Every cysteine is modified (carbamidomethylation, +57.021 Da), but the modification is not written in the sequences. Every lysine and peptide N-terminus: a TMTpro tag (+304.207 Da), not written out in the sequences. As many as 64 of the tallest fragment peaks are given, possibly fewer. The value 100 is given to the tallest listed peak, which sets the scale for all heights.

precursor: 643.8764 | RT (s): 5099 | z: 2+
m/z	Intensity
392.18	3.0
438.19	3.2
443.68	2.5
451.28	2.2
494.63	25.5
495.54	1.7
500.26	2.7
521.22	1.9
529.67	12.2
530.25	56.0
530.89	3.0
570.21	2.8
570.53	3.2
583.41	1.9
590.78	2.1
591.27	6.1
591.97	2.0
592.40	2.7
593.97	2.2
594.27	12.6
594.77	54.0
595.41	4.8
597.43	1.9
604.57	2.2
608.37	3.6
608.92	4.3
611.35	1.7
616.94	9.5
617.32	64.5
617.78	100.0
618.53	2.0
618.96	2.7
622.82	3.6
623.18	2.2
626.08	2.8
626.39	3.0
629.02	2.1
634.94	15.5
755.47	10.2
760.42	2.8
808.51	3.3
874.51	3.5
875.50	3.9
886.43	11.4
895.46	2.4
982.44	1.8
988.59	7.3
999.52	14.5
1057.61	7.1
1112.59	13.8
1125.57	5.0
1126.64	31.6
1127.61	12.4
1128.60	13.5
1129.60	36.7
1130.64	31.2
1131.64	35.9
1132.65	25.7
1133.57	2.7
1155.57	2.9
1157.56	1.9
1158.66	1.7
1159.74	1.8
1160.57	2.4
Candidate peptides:
  SSLYMLLR: 90%
Modified residues: only the fixed ones
Chemical formula: C52[13C]7H100N12[15N]2O15S
Precursor mass error: -0.5 ppm
Share of listed intensity explained: 11%
Backbone bonds with an ion: 6 of 7
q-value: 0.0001
Residues whose order the peaks leave open: L3-Y4
Marked peaks: 634.94 = precursor-H2O²⁺; 999.52 = b6; 1112.59 = b7; 886.43 = b5; 755.47 = b4; 808.51 = y6; 392.18 = b1; 895.46 = y7; 451.28 = a2

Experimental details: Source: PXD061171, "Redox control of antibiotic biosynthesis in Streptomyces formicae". Taxon: Streptomyces formicae. The sample: material: whole-cell biomass; medium: SFM agar; time: 5 days growth. Digestion enzyme: trypsin. Acquired on Orbitrap Eclipse with CID. Fragments were measured at unit resolution, so match them within 0.5 m/z.